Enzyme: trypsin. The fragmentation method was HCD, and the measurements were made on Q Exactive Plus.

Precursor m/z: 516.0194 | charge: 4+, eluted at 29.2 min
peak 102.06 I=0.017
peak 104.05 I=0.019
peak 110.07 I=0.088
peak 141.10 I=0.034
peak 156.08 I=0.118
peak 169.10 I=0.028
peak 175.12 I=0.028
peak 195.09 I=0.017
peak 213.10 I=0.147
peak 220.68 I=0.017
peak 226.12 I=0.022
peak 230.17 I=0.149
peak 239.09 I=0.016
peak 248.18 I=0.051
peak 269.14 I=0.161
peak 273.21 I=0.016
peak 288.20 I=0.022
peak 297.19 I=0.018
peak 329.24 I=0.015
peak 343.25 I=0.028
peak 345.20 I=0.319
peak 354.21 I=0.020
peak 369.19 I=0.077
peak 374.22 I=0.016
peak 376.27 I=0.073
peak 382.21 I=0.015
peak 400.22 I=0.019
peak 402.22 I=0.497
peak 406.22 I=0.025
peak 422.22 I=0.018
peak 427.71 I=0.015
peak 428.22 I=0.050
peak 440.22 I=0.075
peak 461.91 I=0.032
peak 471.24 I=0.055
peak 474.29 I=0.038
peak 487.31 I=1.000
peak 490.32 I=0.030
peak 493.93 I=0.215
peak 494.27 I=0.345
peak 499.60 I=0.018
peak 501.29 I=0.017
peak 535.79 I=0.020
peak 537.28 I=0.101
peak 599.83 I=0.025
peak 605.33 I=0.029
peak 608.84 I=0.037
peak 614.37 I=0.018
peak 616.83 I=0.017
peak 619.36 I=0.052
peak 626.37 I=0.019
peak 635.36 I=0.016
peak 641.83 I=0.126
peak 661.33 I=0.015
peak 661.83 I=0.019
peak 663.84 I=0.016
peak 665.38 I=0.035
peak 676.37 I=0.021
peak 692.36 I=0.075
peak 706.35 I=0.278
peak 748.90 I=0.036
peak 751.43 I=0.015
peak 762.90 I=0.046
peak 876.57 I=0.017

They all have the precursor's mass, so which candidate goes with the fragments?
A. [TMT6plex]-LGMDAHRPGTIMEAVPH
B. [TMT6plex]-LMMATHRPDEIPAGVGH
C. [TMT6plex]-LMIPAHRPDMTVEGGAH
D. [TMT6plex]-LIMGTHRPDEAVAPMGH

B fits best. b and y ion matches: 2 for A, 16 for B, 3 for C and 3 for D.

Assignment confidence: 99%
What each peak is:
ion	m/z
b10^2	706.35
y6^2	269.14
intact tag	230.17
y2	213.10
b9^2	641.83
y1	156.08
y6	537.28
H immonium	110.07
y4	369.19
y5	440.22
b10^3	471.24
b9^3	428.22
b11^2	762.90
b2	474.29
b3	605.33
b1	343.25
internal PAG	226.12
b4	676.37
b7^2	535.79
M immonium	104.05
y2-H2O	195.09
E immonium	102.06
internal PAGVG	382.21